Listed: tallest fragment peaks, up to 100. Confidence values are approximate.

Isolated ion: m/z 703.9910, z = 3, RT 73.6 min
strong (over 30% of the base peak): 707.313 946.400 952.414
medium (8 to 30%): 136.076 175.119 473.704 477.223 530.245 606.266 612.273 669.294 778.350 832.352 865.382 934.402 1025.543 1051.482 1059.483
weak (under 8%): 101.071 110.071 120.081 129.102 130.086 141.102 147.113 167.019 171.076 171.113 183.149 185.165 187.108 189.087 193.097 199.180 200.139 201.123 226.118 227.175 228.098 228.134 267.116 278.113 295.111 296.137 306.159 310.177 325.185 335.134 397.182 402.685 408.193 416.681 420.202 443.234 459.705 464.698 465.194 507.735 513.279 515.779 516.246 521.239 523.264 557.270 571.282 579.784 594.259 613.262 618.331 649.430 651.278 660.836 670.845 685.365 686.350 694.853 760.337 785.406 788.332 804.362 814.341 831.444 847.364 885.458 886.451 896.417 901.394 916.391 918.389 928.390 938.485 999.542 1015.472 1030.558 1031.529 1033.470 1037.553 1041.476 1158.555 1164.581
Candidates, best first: {"TGHTSGAGYNLVSSATEGNMR": "99%"}
Modified residues: none
Formula: C85H136N28O33S
Monoisotopic mass: 2108.9545 Da
Precursor error: -1.6 ppm
Matched intensity: 73%
Backbone bonds with an ion: 16 of 20
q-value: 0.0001
Taxon: Vibrio cholerae
Observed mass: 2108.951 Da
Interpreted peaks: y1 175.119, y2 306.159, y3 420.202, y4 477.223, y5 606.266, y6 707.313, y7 778.350, y8 865.382, y9 952.414, y10 1051.482, b3 296.137, b4 397.182, b7 612.273, b8 669.294, b9 832.352, b9^2+ 416.681, b10 946.400, b10^2+ 473.704, b11 1059.483, b11^2+ 530.245, b12 1158.555, b12^2+ 579.784, y7-18 760.337, y8-18 847.364, y9-18 934.402, y10-18 1033.470, b7-18 594.259, b8-18 651.278, b9-18 814.341, b10-18 928.390, b10-18^2+ 464.698, b10-17^2+ 465.194, b11-18 1041.476, b11-18^2+ 521.239, a9 804.362, int(TS-18) 171.076, int(VS) 187.108, int(TS) 189.087, int(NL-28) 200.139, int(NL) 228.134, int(YN) 278.113, int(GYN) 335.134, immonium H 110.071, immonium Y 136.076

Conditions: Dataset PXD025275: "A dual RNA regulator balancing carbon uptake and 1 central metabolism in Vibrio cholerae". The material is from Vibrio cholerae O1 biovar El Tor str. N16961. Experimental condition: material: cell lysate immunoprecipitate; genotype: wild type with empty vector control; treatment: anti-FLAG pull-down; medium: LB; time: mid-log phase. Peptides were generated by digestion with trypsin. Which instrument and fragmentation? Q Exactive Plus and HCD.